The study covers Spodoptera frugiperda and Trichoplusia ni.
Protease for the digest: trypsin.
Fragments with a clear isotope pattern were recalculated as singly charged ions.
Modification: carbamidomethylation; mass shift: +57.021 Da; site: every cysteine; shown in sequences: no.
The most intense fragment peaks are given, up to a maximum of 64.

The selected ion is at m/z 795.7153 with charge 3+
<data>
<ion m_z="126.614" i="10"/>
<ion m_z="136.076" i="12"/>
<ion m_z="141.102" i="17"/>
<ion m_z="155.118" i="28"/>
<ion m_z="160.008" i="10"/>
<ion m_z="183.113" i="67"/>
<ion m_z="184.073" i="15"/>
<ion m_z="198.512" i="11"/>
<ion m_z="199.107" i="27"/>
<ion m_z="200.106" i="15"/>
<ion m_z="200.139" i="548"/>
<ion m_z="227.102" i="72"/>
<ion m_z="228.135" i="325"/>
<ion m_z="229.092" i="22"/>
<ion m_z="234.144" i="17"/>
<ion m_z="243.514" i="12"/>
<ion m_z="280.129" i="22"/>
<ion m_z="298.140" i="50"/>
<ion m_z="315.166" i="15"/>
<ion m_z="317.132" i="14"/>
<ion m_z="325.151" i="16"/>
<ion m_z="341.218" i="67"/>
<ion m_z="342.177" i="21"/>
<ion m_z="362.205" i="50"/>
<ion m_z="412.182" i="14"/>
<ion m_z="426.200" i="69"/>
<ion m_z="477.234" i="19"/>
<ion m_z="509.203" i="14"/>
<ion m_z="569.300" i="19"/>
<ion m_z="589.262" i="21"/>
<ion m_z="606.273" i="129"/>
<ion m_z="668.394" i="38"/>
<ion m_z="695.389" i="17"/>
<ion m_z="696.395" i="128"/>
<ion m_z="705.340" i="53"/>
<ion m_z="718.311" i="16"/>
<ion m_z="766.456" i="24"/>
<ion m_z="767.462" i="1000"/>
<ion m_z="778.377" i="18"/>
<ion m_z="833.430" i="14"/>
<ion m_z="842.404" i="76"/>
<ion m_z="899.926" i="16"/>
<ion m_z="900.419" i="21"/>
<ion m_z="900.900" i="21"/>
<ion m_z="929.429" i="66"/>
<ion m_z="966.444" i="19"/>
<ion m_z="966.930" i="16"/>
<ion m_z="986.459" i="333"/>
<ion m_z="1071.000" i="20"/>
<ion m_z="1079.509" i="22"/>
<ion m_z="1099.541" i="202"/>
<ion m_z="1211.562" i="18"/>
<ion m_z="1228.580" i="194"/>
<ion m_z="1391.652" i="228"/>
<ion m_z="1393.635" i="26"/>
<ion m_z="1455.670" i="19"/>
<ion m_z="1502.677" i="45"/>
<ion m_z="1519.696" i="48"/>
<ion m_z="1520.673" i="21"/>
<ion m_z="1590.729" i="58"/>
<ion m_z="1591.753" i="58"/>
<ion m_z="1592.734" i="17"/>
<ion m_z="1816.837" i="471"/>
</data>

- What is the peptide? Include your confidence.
  NIINNPEAQYEIGSHVEDQSK (confidence 0.99)

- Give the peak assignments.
  immonium Y = 136.08 | internal-PE-CO = 199.11 | a2 = 200.14 | internal-PE = 227.10 | b2 = 228.14 | internal-NN = 229.09 | y2 = 234.14 | internal-PEA-H2O = 280.13 | internal-PEA = 298.14 | b3 = 341.22 | internal-INN = 342.18 | y3 = 362.21 | internal-NPEA = 412.18 | internal-PEAQ = 426.20 | y4 = 477.23 | b5 = 569.30 | internal-PEAQY = 589.26 | y5 = 606.27 | y6 = 705.34 | b7-NH3 = 778.38 | y7 = 842.40 | y16-H2O 2+ = 899.93 | y16-NH3 2+ = 900.42 | y8 = 929.43 | y9 = 986.46 | y19-NH3 2+ = 1071.00 | y19 2+ = 1079.51 | y10 = 1099.54 | y11-NH3 = 1211.56 | y11 = 1228.58 | y12 = 1391.65 | y13-NH3 = 1502.68 | y13 = 1519.70 | y14 = 1590.73 | y16 = 1816.84

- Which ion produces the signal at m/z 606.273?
  The identity of the m/z 606.273 peak is y5: the last 5 residues (EDQSK), charge 1+.

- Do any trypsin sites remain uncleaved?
  No site was missed.

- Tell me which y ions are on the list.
  y2, y3, y4, y5, y6, y7, y8, y9, y10, y11, y12, y13, y14, y16 and y19.

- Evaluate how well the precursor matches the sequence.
  From the calculated m/z, 795.7154, an error of -0.2 ppm follows.